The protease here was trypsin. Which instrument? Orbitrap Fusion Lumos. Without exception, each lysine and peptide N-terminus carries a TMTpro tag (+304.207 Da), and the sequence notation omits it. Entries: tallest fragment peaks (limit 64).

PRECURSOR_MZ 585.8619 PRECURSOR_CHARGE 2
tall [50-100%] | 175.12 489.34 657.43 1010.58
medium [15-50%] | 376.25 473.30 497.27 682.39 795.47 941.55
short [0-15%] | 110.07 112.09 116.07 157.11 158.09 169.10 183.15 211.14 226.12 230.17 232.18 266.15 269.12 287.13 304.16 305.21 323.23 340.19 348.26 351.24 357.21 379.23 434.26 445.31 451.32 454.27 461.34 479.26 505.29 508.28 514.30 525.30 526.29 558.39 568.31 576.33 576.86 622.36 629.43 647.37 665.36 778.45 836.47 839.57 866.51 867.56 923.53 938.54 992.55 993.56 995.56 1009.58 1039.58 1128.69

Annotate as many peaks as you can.
112.09: immonium R-17; 157.11: y1-18; 158.09: y1-17; 169.10: PA internal; 175.12: y1; 183.15: LP-28 internal; 211.14: LP internal; 266.15: PAP internal; 287.13: y2-17; 304.16: y2; 305.21: intact tag; 340.19: PIE internal; 348.26: a1; 376.25: b1; 379.23: LPAP internal; 461.34: a2; 489.34: b2; 497.27: y4-17; 508.28: PAPIE internal; 514.30: y4; 558.39: a3; 568.31: y5-17; 576.86: p-18^2+; 629.43: a4; 657.43: b4; 665.36: y6-17; 682.39: y6; 778.45: y7-17; 795.47: y7; 839.57: a6; 867.56: b6

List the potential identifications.
ALPAPIER
Match confidence: 0.98
Runners-up: n/a

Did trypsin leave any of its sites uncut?
The peptide contains none.

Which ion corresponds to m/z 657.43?
Peak m/z 657.43 -> b4: the first 4 residues (ALPA), charge 1+.

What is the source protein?
Ig gamma-3 chain C region (P03987), residues 209 to 216 (other genes whose proteins hold it: 2).